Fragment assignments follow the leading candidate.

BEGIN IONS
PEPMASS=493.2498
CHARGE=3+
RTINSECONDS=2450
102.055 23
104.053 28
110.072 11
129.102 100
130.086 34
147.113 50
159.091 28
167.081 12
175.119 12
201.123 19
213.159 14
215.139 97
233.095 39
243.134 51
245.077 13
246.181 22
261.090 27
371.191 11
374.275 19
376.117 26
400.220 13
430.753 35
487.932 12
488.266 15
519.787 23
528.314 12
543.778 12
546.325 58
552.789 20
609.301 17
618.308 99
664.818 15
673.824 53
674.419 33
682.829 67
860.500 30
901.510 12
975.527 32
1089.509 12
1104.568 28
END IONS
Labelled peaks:
- y1, 147.11
- y2, 246.18
- y3, 374.28
- y5, 546.33
- y6, 674.42
- y7, 860.50
- y7++, 430.75
- y8, 975.53
- y8++, 488.27
- y9, 1104.57
- y9++, 552.79
- y10++, 618.31
- y11++, 682.83
- b2, 243.13
- y1-H2O, 129.10
- y1-NH3, 130.09
- y5-H2O, 528.31
- y9-H2O++, 543.78
- y10-H2O++, 609.30
- y11-H2O++, 673.82
- a2, 215.14
- internal EM-CO, 233.10
- internal ED, 245.08
- internal EM, 261.09
- internal MED, 376.12
- internal GDKV, 400.22
- imm E, 102.06
- imm M, 104.05
- imm W, 159.09
Peptide call: IEMEDWKGDKVK (confidence 0.99)
Modified residues: none | Monoisotopic mass: 1476.7283 Da | Precursor mass error: -0.5 ppm | Share of listed intensity explained: 87% | Bonds covered: 10 of 11 | Source protein: Fibrinogen beta chain (FGB, P02675) | Location: 342-353 | Observed mass: 1476.728 Da | Stretches of unproven order: G8-D9

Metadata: The biological material was derived from Homo sapiens. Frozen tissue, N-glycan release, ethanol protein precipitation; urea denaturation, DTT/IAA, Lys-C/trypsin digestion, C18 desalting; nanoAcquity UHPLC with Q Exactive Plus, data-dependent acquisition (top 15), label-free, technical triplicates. Sample conditions: material: lung tissue; clinical group: adjacent non-malignant lung tissue; method: nanoLC-MS/MS, Q Exactive Plus, data-dependent, label-free. Method used for fragmentation: HCD.